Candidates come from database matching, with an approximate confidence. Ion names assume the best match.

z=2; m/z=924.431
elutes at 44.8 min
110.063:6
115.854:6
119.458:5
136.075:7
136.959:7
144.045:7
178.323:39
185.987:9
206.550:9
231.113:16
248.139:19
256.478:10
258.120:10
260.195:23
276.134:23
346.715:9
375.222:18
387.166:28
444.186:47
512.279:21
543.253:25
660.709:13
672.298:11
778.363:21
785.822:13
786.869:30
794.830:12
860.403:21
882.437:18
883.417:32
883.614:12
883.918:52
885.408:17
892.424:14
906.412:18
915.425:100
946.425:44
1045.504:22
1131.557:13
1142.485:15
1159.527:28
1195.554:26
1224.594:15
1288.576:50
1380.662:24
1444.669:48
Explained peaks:
| m/z | ion |
|---|---|
| 260.20 | y2 +LK |
| 375.22 | y3 +D |
| 512.28 | y4 +H |
| 946.43 | y8 |
| 1045.50 | y9 +V |
| 1159.53 | y10 +N |
| 1288.58 | y11 +E |
| 1444.67 | y13 +GV |
| 786.87 | y14^2 +Q |
| 860.40 | y15^2 +F |
| 276.13 | b2 +QF |
| 794.83 | b14^2 |
| 1380.66 | y13-64 |
| 778.36 | y14-17^2 |
| 258.12 | b2-18 |
| 387.17 | b3-17 |
| 444.19 | b4-17 |
| 543.25 | b5-17 |
| 672.30 | b6-17 |
| 885.41 | b8-17 |
| 785.82 | b14-18^2 |
| 248.14 | a2 |
| 892.42 | precursor-64^2 |
| 915.43 | precursor-18^2 |
Leading candidate: QFQGVENVSM(ox)EAHDLK
Estimated confidence: very high, 99%
Other candidates: none in contention
Modified residues: oxidation on M10
Bonds covered: 10 of 15
Measured neutral mass: 1846.847 Da

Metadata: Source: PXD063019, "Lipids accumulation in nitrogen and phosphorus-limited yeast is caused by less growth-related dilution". The study's record names Yarrowia lipolytica and Rhodotorula toruloides. Sample details: strain: IFO0880; material: cells; method: label-free data-dependent acquisition, Orbitrap Fusion Lumos. Protease for the digest: trypsin. The data were collected using HCD fragmentation.